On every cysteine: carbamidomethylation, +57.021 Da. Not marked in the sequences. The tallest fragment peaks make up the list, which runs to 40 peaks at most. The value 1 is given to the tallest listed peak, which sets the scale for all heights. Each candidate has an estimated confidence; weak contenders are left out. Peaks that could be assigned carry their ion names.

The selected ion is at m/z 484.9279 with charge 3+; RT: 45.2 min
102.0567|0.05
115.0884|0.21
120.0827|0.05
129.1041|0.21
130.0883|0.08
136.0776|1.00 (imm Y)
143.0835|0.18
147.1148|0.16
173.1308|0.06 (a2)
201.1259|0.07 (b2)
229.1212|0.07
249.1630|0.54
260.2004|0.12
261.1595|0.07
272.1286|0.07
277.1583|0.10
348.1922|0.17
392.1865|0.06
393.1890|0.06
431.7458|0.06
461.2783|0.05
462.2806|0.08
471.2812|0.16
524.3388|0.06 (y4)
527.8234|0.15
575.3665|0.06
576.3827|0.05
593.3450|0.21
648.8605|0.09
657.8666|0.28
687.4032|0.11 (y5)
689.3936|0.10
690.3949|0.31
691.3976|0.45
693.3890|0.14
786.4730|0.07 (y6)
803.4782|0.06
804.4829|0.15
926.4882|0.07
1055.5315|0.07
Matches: {"ISTSDYVYHIVR": "90%"}
Molecular formula: C66H101N17O20
Calculated mass: 1451.7409 Da
Error: +14.4 ppm
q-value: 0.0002
Source protein: GntR family transcriptional regulator (RAK27_14740, A0AAW9K8V1)
Organism: Carnobacterium maltaromaticum
Neutral mass: 1451.762 Da

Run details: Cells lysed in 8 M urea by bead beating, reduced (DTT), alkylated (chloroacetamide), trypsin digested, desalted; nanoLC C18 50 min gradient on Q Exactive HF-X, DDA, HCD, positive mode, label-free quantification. Experimental condition: material: bacterial cells; medium: meat simulation medium; time: exponential growth phase. The protease used was trypsin. Acquisition details: instrument Q Exactive HF-X, fragmentation HCD.